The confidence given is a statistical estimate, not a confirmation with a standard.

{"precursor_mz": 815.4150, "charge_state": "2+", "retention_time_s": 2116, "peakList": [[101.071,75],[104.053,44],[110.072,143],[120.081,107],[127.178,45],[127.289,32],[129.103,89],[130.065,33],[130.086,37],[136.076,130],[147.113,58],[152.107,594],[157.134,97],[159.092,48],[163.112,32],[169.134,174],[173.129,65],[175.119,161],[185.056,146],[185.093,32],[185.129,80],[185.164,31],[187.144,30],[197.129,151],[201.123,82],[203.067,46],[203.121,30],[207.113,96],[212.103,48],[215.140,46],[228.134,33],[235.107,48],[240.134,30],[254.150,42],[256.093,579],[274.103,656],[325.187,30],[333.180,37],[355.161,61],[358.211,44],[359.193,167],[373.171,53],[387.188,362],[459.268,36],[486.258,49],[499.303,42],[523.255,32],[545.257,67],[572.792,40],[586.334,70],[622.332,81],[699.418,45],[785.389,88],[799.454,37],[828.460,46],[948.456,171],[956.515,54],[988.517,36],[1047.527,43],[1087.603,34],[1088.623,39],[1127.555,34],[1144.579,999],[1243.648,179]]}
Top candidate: DSAIVPVYYYVNAR
Estimated probability: 0.99
Also possible: nothing close
PTMs: none
Molecular formula: C76H112N18O22
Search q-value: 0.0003
Source protein: Periplasmic oligopeptide-binding protein OppA (oppA, P23843)
Protein positions: 502-515
Species: Escherichia coli
Residues the ladder does not order: D1-S2, V11-A13
Matched peaks:
  175.119 y1 +R
  459.268 y4 +VNA
  622.332 y5 +Y
  785.389 y6 +Y
  948.456 y7 +Y
  1047.527 y8 +V
  1144.579 y9 +P
  572.792 y9^2
  1243.648 y10 +V
  203.067 b2 +DS
  274.103 b3 +A
  387.188 b4 +I
  486.258 b5 +V
  1127.555 y9-NH3
  185.056 b2-H2O
  256.093 b3-H2O
  359.193 a4
  157.134 AI-CO internal
  169.134 VP-CO internal
  185.129 AI internal
  197.129 VP internal
  523.255 PVYY internal
  136.076 immonium Y

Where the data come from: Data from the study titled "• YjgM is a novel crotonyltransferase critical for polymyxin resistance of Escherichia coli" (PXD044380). Taxonomy: Escherichia coli. Sample conditions: material: whole-cell protein; genotype: wild type; extract: crotonyl-lysine peptide enrichment. The digesting enzyme was trypsin. Tandem mass spectra were obtained on Q Exactive by means of HCD fragmentation.